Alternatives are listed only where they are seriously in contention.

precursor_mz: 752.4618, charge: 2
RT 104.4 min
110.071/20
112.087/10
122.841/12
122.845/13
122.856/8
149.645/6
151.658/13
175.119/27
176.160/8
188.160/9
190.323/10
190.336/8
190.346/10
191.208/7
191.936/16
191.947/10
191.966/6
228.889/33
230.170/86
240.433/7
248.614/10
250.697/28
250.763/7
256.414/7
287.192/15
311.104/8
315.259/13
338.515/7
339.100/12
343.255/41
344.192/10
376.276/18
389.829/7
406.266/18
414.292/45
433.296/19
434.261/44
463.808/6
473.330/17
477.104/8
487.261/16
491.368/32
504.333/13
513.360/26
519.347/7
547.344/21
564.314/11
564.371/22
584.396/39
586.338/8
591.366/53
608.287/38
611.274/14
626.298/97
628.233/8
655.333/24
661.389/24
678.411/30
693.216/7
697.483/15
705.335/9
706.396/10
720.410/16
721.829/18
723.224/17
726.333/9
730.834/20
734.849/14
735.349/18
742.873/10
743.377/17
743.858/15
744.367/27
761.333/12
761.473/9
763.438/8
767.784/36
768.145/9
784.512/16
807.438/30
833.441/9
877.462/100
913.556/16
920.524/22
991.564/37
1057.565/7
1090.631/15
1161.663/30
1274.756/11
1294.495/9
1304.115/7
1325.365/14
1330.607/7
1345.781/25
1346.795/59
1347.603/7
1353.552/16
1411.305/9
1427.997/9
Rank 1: [TMT6plex]-LAVALTDSAGK[TMT6plex]
Confidence in the match: very high, 99%
PTMs: a TMT 6/10/11-plex tag on the N-terminus and a TMT 6/10/11-plex tag on K11; Molecular formula: C61[13C]8H120N14[15N]2O20; Monoisotopic mass: 1502.9074 Da; Bond coverage: 10 of 10; Source protein: RNA-binding protein KhpB (khpB, A0A179Y7E1); Location: 79-89; Measured neutral mass: 1502.909 Da; Order not fixed by the main ion series: none
Peak assignments:
230.170 tag ion
591.366 y4
414.292 b2
343.255 b1
584.396 b4
991.564 y8
1161.663 y10
807.438 y6
513.360 b3
920.524 y7
433.296 y2
376.276 y1
913.556 b7
697.483 b5
1090.631 y9
315.259 a1
504.333 y3
706.396 y5

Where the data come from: The sample material stems from Lacticaseibacillus rhamnosus. The sample: strain: BS-Pro-8 (KCTC 15876BP); material: bacterial vesicles (extracellular vesicles and cell-derived vesicles, pooled); method: TMT 6-plex, nano-LC C18, Orbitrap Exploris 480; tmt channels: extracellular vesicles and cell-derived vesicles. Proteolytic enzyme: trypsin. How were the ions fragmented? By HCD.